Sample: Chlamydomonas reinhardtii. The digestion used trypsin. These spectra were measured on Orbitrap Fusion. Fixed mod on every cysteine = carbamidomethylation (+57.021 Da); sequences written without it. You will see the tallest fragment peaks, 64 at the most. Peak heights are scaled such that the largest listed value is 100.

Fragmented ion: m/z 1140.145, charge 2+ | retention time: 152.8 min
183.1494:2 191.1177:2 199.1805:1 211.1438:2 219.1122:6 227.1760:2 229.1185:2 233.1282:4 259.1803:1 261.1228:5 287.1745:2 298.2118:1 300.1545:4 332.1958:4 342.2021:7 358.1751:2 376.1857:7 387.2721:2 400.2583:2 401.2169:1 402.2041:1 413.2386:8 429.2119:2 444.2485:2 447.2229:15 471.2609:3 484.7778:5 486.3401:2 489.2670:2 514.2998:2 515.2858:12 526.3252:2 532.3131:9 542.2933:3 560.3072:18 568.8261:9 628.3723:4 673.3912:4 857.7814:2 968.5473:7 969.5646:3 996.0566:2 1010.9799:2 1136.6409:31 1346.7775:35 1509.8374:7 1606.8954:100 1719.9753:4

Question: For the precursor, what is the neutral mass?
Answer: 2278.275 Da, which is the difference m/z − 1.00728 multiplied by 2.

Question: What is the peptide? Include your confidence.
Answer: AFLDLLPYPLPAPQQEVVLR
Conf.: 0.99

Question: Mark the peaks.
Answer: 1606.8954 y14, 1346.7775 y12, 1136.6409 y10, 560.3072 b5, 447.2229 b4, 568.8261 y10^2+, 532.3131 a5, 968.5473 y8, 376.1857 FLD internal, 342.2021 LDL internal, 1509.8374 y13, 219.1122 b2, 261.1228 PY internal, 1719.9753 y15, 673.3912 b6, 332.1958 b3, 233.1282 PY-CO internal, 542.2933 b5-H2O, 471.2609 LPYP internal, 211.1438 LP internal, 358.1751 PYP internal, 183.1494 LP-CO internal, 229.1185 LD internal, 429.2119 b4-H2O, 227.1760 LL internal, 191.1177 a2, 489.2670 FLDL internal, 387.2721 y3, 486.3401 y4, 199.1805 LL-CO internal

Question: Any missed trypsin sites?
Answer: Missed cleavages: none.

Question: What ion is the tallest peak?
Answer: That peak, m/z 1606.8954, is y14: the last 14 residues (PYPLPAPQQEVVLR), charge 1+.